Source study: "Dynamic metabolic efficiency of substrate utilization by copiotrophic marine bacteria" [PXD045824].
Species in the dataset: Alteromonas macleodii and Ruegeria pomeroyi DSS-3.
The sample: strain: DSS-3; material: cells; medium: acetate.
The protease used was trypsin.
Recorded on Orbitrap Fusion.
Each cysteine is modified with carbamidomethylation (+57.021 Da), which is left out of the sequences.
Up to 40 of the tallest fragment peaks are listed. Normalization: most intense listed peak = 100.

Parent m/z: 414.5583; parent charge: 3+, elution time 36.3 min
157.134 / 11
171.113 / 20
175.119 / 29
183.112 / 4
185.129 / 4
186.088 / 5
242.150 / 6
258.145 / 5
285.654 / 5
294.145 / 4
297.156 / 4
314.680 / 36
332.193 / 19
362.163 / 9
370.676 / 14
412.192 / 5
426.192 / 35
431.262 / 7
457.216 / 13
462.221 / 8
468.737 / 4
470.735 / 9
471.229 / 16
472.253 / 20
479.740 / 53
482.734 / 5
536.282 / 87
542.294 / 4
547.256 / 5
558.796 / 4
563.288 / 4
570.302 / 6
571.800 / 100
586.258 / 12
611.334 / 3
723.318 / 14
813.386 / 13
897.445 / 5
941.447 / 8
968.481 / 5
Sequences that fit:
1) VAIQSDRPAER, 0.99
Mods: none
Molecular formula: C51H88N18O18
Theoretical neutral mass: 1240.6524 Da
Precursor mass error: +0.5 ppm
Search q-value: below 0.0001
Organism: Ruegeria pomeroyi
Neutral mass: 1240.653 Da
Order not shown by the fragments: Q4-D6, P8-E10
Labelled peaks:
- 157.134: internal AI-28
- 171.113: b2
- 175.119: y1
- 185.129: internal AI
- 242.150: internal IQ
- 314.680: y5^2
- 470.735: y8-18^2
- 471.229: y8-17^2
- 472.253: y4
- 479.740: y8^2
- 536.282: y9^2
- 563.288: y10-17^2
- 571.800: y10^2
- 813.386: y7-17
- 941.447: y8-17
Likely co-fragmented peptide: RANDEHQIEQVGQK (4+), giving y3 332.193, y4 431.262, b4 457.216, b5 586.258, b6 723.318